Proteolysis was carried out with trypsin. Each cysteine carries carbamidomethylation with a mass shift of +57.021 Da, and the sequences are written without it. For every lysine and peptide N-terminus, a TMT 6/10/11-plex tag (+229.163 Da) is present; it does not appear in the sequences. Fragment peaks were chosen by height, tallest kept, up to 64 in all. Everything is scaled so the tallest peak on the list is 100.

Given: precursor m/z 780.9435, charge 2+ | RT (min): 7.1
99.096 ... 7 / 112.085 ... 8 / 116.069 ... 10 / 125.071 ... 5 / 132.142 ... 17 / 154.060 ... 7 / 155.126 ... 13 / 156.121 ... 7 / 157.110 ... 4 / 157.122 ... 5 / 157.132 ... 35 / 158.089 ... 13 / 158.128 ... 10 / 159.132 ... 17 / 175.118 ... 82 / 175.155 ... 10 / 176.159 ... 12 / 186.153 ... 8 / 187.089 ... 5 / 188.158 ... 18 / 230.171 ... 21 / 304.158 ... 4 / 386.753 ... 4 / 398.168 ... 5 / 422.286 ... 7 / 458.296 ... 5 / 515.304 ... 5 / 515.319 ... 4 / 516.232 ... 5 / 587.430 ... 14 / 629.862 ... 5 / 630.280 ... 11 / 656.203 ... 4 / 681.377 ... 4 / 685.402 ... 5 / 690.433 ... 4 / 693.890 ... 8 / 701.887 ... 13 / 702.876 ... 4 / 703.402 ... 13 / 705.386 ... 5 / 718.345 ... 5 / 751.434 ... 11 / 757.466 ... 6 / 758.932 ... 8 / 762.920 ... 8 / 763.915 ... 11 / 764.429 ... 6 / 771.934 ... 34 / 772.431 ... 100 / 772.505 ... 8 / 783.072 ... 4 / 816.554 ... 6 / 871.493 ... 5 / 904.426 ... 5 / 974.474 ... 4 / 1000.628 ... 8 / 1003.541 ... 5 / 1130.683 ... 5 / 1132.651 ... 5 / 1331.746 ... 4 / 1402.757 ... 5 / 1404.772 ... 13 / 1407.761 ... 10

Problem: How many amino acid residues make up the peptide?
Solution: 10 residues long.

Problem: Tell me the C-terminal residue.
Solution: Arginine, R.

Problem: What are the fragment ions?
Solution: y1 +R at 175.118, y2 +E at 304.158, y6 at 718.345, y9 +ANA at 974.474, b1 +K at 587.430, b3 +AN at 772.505, b9^2+ at 693.890, y1-NH3 at 158.089, y4-NH3 at 516.232, y5-NH3 at 630.280, precursor-H2O^2+ at 771.934, precursor-NH3^2+ at 772.431, intact tag at 230.171

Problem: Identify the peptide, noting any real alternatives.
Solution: KANAANTQER [95%]

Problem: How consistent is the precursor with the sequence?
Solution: The calculated value is m/z 780.9466, and the resulting error is -3.9 ppm.